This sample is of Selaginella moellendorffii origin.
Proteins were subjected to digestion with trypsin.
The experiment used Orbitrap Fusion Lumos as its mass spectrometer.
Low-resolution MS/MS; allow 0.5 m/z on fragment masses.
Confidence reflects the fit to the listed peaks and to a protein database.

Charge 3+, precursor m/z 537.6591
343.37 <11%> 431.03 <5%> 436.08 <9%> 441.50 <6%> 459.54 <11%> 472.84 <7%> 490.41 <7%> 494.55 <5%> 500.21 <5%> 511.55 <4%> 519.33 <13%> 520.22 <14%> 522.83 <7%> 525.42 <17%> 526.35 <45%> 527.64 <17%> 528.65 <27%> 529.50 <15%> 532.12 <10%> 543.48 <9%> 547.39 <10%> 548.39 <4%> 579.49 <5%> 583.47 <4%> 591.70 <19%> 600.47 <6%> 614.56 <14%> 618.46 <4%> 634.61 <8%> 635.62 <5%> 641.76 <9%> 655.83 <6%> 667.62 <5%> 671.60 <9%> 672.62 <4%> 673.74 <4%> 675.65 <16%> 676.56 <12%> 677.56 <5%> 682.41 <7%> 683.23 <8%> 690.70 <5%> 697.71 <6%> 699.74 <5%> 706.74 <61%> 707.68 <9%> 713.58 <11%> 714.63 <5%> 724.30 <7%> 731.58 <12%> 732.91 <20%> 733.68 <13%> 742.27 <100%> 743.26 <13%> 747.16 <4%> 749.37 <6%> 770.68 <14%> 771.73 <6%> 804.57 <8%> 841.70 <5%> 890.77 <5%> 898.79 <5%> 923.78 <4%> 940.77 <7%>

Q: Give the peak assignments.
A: 671.60: y5, 770.68: y6, 591.70: y10++, 706.74: y12++, 742.27: y13++, 600.47: b6, 713.58: b7, 525.42: y4-H2O or b5-H2O, 543.48: y4 or b5, 732.91: b13++ or y13-H2O++, 672.62: y5 M+1, 714.63: b7 M+1, 771.73: y6 M+1

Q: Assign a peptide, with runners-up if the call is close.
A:
1. KATELGLQVKPWIK [0.99]

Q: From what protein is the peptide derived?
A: Aconitate hydratase (SELMODRAFT_133937, D8T7Z2), residues 467 to 480; it is shared, with other genes numbering 1.

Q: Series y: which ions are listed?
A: y5, y6, y10, y12 and y13.

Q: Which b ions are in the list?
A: b6 and b7.

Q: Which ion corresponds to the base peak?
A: For m/z 742.27, the assignment is y13++: the last 13 residues (ATELGLQVKPWIK), charge 2+.